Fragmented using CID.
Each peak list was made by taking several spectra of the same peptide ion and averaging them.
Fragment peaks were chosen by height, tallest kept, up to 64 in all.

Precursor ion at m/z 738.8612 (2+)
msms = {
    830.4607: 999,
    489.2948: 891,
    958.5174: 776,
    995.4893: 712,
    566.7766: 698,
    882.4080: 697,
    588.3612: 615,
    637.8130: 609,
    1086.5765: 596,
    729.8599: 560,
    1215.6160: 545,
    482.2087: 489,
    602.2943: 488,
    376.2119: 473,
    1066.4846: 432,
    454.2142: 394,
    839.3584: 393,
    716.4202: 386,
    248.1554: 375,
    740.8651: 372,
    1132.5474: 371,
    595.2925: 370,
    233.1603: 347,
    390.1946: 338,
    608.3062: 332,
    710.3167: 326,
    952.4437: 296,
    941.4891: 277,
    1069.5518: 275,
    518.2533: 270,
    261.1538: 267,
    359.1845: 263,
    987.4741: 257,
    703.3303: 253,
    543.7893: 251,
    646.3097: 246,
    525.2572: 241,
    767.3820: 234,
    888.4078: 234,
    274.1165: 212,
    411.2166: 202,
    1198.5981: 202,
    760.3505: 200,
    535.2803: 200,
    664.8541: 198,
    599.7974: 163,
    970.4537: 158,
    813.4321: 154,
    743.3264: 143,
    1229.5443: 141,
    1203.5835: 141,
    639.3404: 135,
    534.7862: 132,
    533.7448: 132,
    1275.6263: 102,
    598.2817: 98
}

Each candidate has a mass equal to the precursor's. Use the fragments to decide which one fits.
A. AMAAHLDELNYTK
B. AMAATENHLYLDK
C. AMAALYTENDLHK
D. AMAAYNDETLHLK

(A)
How many b and y ions does each candidate match? 21 for A, 9 for B, 7 for C and 7 for D.

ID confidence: 0.99
Explained peaks: 248.1554 is y2; 274.1165 is b3; 411.2166 is y3; 454.2142 is a5; 482.2087 is b5; 525.2572 is y4; 533.7448 is b10(2+); 566.7766 is y9(2+); 595.2925 is b6; 602.2943 is y10(2+); 637.8130 is y11(2+); 703.3303 is y12(2+); 710.3167 is b7; 767.3820 is y6; 839.3584 is b8; 882.4080 is y7; 952.4437 is b9; 995.4893 is y8; 1066.4846 is b10; 1132.5474 is y9; 1203.5835 is y10; 1229.5443 is b11